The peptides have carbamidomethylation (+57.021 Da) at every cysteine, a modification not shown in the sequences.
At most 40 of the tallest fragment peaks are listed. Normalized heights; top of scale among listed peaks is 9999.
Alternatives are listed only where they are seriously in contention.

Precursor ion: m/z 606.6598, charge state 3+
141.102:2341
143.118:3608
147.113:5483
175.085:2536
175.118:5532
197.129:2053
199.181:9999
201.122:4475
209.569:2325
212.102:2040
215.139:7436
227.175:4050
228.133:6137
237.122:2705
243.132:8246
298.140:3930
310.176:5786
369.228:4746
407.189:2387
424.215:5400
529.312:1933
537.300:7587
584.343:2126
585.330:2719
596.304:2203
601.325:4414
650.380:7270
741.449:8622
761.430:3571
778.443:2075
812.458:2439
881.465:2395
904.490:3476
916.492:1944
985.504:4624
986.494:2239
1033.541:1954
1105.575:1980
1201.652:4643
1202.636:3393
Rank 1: IEINFPAEYPFKPPR, 0.99
Chemical formula: C88H128N20O22
Monoisotopic mass: 1816.9512 Da
Explained intensity: 33%
Cleavages seen: 7 of 14
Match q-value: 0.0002
Observed mass: 1816.958 Da
Peak assignments:
m/z 175.118: y1
m/z 215.139: a2
m/z 243.132: b2
m/z 298.140: internal-PAE
m/z 369.228: y3
m/z 601.325: y10++
m/z 741.449: y6
m/z 904.490: y7
m/z 1033.541: y8
m/z 1201.652: y10

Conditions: The sample comes from Homo sapiens. Digest: trypsin. Instrument for these spectra: Q Exactive HF.